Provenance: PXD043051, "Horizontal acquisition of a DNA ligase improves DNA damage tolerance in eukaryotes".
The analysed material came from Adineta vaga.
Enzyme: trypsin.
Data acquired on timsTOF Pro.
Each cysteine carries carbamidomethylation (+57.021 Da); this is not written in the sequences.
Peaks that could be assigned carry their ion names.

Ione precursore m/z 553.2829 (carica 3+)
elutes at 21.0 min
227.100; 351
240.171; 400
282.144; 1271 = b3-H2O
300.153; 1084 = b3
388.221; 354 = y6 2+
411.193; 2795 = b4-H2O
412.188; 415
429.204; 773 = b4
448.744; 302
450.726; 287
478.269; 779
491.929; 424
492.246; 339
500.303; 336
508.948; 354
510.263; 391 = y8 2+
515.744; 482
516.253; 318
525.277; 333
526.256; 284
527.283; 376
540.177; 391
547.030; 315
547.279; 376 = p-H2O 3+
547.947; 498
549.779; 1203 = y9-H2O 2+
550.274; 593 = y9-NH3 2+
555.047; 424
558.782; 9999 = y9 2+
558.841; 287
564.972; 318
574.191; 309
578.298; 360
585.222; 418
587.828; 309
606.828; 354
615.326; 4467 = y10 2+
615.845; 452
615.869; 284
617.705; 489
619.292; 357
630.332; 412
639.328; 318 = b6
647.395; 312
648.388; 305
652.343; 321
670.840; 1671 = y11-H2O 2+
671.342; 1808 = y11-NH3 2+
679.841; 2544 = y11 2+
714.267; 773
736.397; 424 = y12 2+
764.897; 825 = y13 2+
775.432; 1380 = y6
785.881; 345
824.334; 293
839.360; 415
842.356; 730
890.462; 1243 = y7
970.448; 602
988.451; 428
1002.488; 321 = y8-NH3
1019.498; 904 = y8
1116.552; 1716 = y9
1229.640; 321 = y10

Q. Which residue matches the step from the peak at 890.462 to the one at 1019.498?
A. A residue mass of 129.043, that of glutamate (E), matches the observed gap of 129.036.

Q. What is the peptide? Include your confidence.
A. EGLELPEDENEKKK (0.99)

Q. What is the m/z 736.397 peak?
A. The peak at m/z 736.397 is assigned to y12 2+, which represents the last 12 residues (LELPEDENEKKK), charge 2+.